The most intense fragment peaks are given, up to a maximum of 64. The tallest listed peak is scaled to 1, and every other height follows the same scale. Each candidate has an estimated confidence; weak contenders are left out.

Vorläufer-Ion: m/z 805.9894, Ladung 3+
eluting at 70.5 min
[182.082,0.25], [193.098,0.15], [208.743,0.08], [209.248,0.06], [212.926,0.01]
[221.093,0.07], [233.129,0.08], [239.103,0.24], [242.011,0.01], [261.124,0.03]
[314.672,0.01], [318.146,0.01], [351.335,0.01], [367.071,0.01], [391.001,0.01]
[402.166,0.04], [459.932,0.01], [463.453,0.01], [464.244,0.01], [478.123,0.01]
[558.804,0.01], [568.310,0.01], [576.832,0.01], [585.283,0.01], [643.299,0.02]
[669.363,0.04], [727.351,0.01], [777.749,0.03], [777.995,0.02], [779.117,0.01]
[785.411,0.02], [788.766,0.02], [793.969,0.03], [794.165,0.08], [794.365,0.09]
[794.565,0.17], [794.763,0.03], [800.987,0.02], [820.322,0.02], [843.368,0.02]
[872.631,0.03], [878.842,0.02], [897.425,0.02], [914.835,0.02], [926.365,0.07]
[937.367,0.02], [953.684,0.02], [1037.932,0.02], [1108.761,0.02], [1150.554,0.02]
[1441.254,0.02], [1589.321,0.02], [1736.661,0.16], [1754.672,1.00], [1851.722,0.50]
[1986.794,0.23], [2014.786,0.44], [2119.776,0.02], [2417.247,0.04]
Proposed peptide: YGYDYHDYRGGYEDPYYGY
Reliability: strong
Competing matches: none in contention
Modified residues: none
Elemental formula: C114H134N24O36
Theoretical neutral mass: 2414.9393 Da
Precursor mass error: +2.9 ppm
Cleavages seen: 7 of 18
Protein's organism: Homo sapiens
Precursor neutral mass: 2414.946 Da
Order not fixed by the main ion series: Y1-G2, Y3-E13
Fragment assignments:
mz,ion
182.082,y1
239.103,y2
402.166,y3
221.093,b2
820.322,b13^2
1754.672,b14
1851.722,b15
926.365,b15^2
2014.786,b16
1736.661,b14-H2O
193.098,a2
1986.794,a16
233.129,internal-PY-CO
261.124,internal-PY

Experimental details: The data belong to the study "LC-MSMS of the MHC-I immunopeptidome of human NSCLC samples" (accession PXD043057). The sample originates from Homo sapiens. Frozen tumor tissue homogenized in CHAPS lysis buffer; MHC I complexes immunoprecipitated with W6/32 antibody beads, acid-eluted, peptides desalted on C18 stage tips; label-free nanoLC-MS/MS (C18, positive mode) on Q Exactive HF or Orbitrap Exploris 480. Recorded for this sample: material: lung tumor tissue; clinical group: non-small cell lung carcinoma; extract: MHC class I immunoprecipitation (W6/32), eluted peptides. The peptides under study were measured in the absence of a protease digestion step.